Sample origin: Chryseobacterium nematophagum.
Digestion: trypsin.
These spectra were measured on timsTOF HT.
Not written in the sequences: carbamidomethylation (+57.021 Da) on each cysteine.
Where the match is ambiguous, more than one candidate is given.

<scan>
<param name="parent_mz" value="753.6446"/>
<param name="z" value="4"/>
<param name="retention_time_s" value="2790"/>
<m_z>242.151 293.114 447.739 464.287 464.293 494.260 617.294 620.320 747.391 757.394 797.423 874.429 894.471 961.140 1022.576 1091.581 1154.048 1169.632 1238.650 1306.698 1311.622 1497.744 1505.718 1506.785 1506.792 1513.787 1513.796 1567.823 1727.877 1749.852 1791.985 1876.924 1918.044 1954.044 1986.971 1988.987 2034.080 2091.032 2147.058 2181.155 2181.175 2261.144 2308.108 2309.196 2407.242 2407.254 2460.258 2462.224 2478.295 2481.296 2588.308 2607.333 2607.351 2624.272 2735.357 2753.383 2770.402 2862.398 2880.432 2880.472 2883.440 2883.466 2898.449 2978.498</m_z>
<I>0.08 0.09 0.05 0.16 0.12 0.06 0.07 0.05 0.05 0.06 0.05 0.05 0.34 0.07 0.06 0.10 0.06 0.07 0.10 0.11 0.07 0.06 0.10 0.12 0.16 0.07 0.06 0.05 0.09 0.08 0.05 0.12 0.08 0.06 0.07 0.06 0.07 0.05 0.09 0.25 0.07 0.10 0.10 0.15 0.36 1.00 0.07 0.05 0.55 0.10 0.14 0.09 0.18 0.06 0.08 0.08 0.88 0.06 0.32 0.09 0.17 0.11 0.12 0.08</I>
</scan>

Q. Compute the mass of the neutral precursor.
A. Neutral mass: 3010.549 Da; formula: (m/z − 1.00728) × 4.

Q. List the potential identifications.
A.
#1 LQYEAPEFDKIKNEHFKPAFDFGLK: near certain, 99%

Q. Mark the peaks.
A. 2770.402 = y23 | 2478.295 = y21 | 2407.242 = y20 | 894.471 = y8 | 2880.432 = y24-H2O | 2181.155 = y18 | 464.287 = y4 | 2898.449 = y24 | 1306.698 = y11 | 2607.333 = y22 | 293.114 = int. YE | 2735.357 = b23-NH3 | 2753.383 = y23-NH3 | 242.151 = b2 | 2034.080 = y17 | 2460.258 = y21-H2O | 1169.632 = y10 | 617.294 = int. PEFDK | 1022.576 = y9 | 447.739 = y8++ | 797.423 = y7

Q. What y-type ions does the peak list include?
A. y4, y7, y8, y9, y10, y11, y17, y18, y20, y21, y22, y23 and y24.